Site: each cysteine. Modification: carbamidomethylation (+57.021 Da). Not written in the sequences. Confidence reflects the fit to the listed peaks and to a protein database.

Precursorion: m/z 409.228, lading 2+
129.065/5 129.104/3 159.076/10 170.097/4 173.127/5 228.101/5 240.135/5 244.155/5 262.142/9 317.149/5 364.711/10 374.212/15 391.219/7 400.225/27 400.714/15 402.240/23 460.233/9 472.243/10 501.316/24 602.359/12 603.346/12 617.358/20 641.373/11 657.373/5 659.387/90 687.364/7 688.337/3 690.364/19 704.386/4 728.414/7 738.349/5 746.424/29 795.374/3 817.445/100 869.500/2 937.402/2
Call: ASGTVNIR - confident, 99%
PTMs: none
Calculated monoisotopic mass: 816.4454 Da
Matched intensity: 69%
Cleavages seen: 5 of 7
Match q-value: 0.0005
Neutral mass: 816.441 Da
Residues whose order the peaks leave open: N6-R8
Fragment annotation:
129.065/5 [?] 129.104/3 [?] 159.076/10 [b2] 170.097/4 [?] 173.127/5 [?] 228.101/5 [?] 240.135/5 [?] 244.155/5 [?] 262.142/9 [?] 317.149/5 [b4] 364.711/10 [y7-H2O^2+] 374.212/15 [?] 391.219/7 [?] 400.225/27 [parent-H2O^2+] 400.714/15 [parent-NH3^2+] 402.240/23 [y3] 460.233/9 [?] 472.243/10 [?] 501.316/24 [y4] 602.359/12 [y5] 603.346/12 [?] 617.358/20 [?] 641.373/11 [y6-H2O] 657.373/5 [?] 659.387/90 [y6] 687.364/7 [?] 688.337/3 [?] 690.364/19 [?] 704.386/4 [?] 728.414/7 [y7-H2O] 738.349/5 [?] 746.424/29 [y7] 795.374/3 [?] 817.445/100 [parent] 869.500/2 [?] 937.402/2 [?]

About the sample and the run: Cleaved with trypsin.